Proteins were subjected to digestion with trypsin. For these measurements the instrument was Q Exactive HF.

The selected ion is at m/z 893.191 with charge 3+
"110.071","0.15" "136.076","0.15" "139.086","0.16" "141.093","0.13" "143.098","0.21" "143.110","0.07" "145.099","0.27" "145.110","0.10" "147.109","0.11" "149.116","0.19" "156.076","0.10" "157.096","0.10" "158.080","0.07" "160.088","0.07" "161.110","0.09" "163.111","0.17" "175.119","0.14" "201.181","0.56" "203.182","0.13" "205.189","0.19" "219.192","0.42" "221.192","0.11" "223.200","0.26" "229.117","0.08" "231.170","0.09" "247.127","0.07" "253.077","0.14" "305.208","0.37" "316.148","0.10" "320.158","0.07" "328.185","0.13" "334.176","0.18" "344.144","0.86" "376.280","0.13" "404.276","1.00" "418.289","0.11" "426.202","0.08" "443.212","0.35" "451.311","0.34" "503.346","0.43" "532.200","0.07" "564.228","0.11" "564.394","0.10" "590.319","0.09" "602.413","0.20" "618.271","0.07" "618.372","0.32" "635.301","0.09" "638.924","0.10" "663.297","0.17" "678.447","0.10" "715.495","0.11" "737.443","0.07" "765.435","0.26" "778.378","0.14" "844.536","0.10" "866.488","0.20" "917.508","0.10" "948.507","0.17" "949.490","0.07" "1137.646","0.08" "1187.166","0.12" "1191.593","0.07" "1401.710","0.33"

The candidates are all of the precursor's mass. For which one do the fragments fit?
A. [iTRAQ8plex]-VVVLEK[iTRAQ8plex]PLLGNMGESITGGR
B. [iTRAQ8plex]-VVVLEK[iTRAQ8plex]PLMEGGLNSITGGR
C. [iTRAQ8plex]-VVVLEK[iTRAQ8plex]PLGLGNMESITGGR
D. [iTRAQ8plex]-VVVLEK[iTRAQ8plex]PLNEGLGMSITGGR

Choice D, [iTRAQ8plex]-VVVLEK[iTRAQ8plex]PLNEGLGMSITGGR. Ion matches (b and y): 12 for A, 12 for B, 12 for C and 14 for D.

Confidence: 0.99
Matched peaks:
y_1: 175.119
a_1: 376.280
b_1: 404.276
b_2: 503.346
y_6: 590.319
b_3: 602.413
b_6^2+: 638.924
b_7-H2O^2+: 678.447
b_4: 715.495
y_8: 778.378
b_5: 844.536
y_15^2+: 917.508
y_10: 948.507
y_19^2+: 1137.646
y_12: 1191.593
y_14: 1401.710